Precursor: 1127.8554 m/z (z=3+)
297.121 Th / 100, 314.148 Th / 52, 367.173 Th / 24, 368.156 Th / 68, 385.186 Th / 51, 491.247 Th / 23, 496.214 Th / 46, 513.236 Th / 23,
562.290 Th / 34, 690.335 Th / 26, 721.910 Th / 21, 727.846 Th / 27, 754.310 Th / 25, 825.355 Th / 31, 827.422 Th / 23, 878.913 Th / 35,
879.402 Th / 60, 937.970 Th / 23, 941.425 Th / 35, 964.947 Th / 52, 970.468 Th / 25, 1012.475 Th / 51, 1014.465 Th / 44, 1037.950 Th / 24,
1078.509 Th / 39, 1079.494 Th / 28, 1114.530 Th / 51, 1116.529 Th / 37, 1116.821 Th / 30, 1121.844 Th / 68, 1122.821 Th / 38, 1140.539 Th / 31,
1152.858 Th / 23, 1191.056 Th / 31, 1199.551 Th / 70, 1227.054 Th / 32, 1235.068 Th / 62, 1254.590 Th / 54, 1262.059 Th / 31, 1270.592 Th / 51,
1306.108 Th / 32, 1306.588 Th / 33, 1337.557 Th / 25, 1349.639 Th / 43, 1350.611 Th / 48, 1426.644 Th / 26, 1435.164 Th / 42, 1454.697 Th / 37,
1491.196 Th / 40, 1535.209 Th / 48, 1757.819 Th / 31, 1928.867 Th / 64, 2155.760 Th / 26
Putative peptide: QGQAQGNSAAAGNAGAVGDGSASSINQANHQATQDK
ID confidence: 99%
Mods: none; Chemical formula: C132H213N49O56; Theoretical neutral mass: 3380.5326 Da; Explained intensity: 69%; Bond coverage: 20 of 35; From protein: Uncharacterized protein (BV898_19891, A0A9X6RQ17); Position in protein: 73-108; Taxon: Hypsibius exemplaris
What each peak is:
297.12 b(3)-NH3
314.15 b(3)
367.17 b(4)-H2O
368.16 b(4)-NH3
385.19 b(4)
491.25 y(4)
496.21 b(5)-NH3
513.24 b(5)
562.29 y(5)
690.34 y(6)
727.85 y(13)++
754.31 b(8)-NH3
825.36 b(9)-NH3
878.91 y(17)++
941.43 y(8)
964.95 y(19)++
1012.48 y(9)
1014.47 y(20)++
1078.51 y(22)++
1121.84 precursor-H2O+++
1140.54 y(10)
1191.06 y(25)-NH3++
1199.55 y(25)++
1235.07 y(26)++
1254.59 y(11)
1262.06 y(27)-NH3++
1270.59 y(27)++
1306.11 y(28)++
1337.56 b(16)-NH3
1349.64 y(29)++
1426.64 y(31)-NH3++
1435.16 y(31)++
1454.70 y(13)
1928.87 y(19)

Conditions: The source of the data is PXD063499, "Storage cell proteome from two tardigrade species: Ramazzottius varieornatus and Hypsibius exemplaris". Species in the dataset: Ramazzottius varieornatus and Hypsibius exemplaris. Proteolytic enzyme: trypsin. Spectra were acquired by HCD fragmentation; the instrument was Orbitrap Exploris 480.